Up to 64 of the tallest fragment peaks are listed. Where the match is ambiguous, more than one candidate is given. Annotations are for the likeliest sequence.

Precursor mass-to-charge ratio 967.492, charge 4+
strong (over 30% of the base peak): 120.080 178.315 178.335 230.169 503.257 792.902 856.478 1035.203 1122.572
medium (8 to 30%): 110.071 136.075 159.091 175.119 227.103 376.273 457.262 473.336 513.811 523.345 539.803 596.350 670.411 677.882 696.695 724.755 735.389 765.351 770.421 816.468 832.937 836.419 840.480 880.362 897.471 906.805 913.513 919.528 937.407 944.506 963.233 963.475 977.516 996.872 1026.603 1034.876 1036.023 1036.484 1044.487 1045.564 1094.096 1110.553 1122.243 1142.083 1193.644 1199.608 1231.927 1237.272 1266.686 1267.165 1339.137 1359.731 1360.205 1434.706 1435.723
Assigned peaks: imm(F) 120.080; imm(Y) 136.075; imm(W) 159.091; y1 175.119; tag ion 230.169; y5 503.257; b6(2+) 539.803; b7(2+) 596.350; b8(2+) 677.882; b14(3+) 696.695; b9(2+) 735.389; y7 765.351; b10(2+) 792.902; b11(2+) 836.419; b19(3+) 906.805; y9 937.407; b20(3+) 944.506; prec-NH3(4+) 963.233; prec-NH3(4+)+i 963.475; b21(3+) 977.516; b23(3+) 1034.876; b23(3+)+i 1035.203; b14-NH3(2+) 1036.023; y10 1036.484; b25(3+) 1122.243; b25(3+)+i 1122.572; y20(2+) 1142.083; y21(2+) 1199.608; b18(2+) 1266.686
What it could be:
1. (+229.16)-GMSSK(+229.16)EIYDDSFIRPVTFWIVGDFDSPSGR | 90%
Elemental formula: C170[13C]8H266N40[15N]2O52S
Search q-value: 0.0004
Organism: Homo sapiens
Precursor neutral mass: 3865.939 Da

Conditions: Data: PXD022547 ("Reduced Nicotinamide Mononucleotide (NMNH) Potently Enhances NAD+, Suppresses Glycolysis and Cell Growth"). The sample comes from Homo sapiens. Recorded for this sample: material: cultured cells. Digestion of the proteins employed trypsin. Instrument and fragmentation method: Orbitrap Fusion Lumos, HCD.